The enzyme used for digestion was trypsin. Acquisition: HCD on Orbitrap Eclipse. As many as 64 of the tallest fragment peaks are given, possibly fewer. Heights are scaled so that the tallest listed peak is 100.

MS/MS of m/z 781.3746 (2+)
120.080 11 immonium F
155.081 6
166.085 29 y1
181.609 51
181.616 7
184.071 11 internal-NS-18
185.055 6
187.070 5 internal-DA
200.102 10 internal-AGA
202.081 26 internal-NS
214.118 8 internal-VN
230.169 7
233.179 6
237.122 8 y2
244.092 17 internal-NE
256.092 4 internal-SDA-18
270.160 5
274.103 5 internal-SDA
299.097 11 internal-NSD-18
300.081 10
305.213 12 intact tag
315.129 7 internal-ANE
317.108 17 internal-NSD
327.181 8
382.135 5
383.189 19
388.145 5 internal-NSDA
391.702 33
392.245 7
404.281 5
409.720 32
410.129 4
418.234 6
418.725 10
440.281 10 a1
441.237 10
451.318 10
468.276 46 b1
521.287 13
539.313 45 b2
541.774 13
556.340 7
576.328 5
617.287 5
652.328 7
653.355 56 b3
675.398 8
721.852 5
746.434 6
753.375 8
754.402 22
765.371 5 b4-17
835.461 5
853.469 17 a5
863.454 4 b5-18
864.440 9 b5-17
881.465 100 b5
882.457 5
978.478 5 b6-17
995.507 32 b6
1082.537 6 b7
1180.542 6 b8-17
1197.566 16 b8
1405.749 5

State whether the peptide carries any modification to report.
Yep: a TMTpro tag on the N-terminus.

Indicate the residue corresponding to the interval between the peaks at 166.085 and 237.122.
With a residue mass of 71.037, alanine (A) matches the gap of 71.037.

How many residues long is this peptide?
Residue count: 12.

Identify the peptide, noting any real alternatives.
(tmtpro)-YANEVNSDAGAF
Probability correct: 99%
Alternative assignments: -

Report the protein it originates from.
Signal recognition particle subunit SRP68 (SRP68, Q9UHB9), residues 492 to 503.

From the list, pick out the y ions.
y1 and y2.

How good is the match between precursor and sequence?
The expected m/z is 781.3763, making the error -2.2 ppm.

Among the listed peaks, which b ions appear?
b1, b2, b3, b5, b6, b7 and b8.